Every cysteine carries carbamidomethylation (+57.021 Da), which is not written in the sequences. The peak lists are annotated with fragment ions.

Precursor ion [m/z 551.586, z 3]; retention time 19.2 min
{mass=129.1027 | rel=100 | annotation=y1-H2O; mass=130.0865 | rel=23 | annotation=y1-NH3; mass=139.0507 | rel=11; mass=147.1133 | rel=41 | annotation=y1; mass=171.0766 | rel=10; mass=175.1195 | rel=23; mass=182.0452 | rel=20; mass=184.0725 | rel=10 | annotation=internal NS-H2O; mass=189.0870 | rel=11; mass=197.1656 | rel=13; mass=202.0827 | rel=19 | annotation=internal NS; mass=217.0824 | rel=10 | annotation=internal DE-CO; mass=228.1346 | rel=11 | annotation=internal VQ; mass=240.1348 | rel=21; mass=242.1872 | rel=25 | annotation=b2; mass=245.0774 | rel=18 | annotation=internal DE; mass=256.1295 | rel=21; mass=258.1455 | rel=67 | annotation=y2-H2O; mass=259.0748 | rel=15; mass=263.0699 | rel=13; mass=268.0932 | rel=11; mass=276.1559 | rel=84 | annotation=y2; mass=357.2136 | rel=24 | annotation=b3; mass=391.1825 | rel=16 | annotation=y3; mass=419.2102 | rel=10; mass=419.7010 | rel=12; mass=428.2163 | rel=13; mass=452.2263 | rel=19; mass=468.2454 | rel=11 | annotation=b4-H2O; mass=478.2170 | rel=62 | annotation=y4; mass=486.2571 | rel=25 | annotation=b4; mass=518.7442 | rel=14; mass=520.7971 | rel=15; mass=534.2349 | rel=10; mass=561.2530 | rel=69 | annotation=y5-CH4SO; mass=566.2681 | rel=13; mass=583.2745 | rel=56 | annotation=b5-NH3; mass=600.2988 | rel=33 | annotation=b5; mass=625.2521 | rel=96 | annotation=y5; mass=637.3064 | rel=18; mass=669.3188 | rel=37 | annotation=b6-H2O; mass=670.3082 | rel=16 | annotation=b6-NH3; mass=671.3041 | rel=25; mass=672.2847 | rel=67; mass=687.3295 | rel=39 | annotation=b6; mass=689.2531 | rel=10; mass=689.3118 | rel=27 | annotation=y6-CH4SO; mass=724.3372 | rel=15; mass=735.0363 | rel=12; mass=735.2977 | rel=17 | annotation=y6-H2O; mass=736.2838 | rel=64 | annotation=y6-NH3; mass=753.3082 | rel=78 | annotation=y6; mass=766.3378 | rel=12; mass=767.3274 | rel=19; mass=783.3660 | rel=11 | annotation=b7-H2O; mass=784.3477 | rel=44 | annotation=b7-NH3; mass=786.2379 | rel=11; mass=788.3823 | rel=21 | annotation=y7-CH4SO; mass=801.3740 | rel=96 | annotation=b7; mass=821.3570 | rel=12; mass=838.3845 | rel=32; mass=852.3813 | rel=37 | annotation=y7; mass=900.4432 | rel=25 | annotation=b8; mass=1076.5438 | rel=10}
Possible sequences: {"KLDENSNVQM(+15.99)SDEK": "very high"}
Intensity explained: 72% | Taxon: Sparus aurata | Neutral mass: 1651.736 Da

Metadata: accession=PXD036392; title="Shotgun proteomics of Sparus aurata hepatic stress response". Taxon: Sparus aurata. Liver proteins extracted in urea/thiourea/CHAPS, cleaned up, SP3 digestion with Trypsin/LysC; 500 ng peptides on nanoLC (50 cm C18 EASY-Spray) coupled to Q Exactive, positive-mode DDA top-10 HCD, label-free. Experimental condition: material: liver; trial: hypoxia; time: 48 h. The peptides result from digestion with trypsin. Mass spectrometer: Q Exactive.